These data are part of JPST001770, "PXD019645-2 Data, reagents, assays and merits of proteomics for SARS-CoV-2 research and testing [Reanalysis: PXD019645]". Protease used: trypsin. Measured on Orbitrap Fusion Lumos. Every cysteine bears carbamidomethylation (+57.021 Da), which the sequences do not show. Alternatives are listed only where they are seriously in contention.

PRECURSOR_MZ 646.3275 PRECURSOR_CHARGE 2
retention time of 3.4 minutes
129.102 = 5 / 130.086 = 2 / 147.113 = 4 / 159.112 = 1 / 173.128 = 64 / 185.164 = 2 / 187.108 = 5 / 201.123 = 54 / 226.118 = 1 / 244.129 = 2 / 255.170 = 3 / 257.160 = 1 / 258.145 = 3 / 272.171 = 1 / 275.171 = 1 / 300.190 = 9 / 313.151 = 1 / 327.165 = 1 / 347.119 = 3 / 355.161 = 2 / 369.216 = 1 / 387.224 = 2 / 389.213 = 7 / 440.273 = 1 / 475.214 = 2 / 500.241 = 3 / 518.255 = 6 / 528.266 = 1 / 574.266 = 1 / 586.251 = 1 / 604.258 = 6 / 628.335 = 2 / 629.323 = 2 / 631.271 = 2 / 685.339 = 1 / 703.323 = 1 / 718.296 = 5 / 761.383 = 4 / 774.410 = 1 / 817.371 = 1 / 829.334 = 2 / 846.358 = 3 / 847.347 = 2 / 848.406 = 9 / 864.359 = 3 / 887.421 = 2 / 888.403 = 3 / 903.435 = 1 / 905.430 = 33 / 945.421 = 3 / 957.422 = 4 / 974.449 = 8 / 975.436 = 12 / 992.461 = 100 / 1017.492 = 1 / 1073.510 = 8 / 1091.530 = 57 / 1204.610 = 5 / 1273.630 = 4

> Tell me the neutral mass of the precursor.
By the relation M = (m/z − 1.00728) × 2, M is 1290.640 Da.

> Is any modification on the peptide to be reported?
No modification to report.

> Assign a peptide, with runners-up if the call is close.
SLVSGSDKENQK - 0.99

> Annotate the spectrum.
y1-H2O 129.102 | y1-NH3 130.086 | y1 147.113 | internal-VS-CO 159.112 | a2 173.128 | internal-VS 187.108 | b2 201.123 | internal-DK 244.129 | y2-H2O 257.160 | y2-NH3 258.145 | y2 275.171 | b3 300.190 | internal-SGSD 347.119 | b4-H2O 369.216 | b4 387.224 | y3 389.213 | y4-H2O 500.241 | y4 518.255 | y5-H2O 628.335 | y5-NH3 629.323 | y6 761.383 | y7 848.406 | y8-H2O 887.421 | y8-NH3 888.403 | b9 903.435 | y8 905.430 | y9-H2O 974.449 | y9-NH3 975.436 | y9 992.461 | b10 1017.492 | y10-H2O 1073.510 | y10 1091.530 | y11 1204.610

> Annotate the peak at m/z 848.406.
m/z 848.406 corresponds to y7, i.e. the last 7 residues (SDKENQK), charge 1+.

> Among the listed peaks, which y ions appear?
y1, y2, y3, y4, y6, y7, y8, y9, y10 and y11.

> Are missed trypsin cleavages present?
Yes: after K8 (1 in all).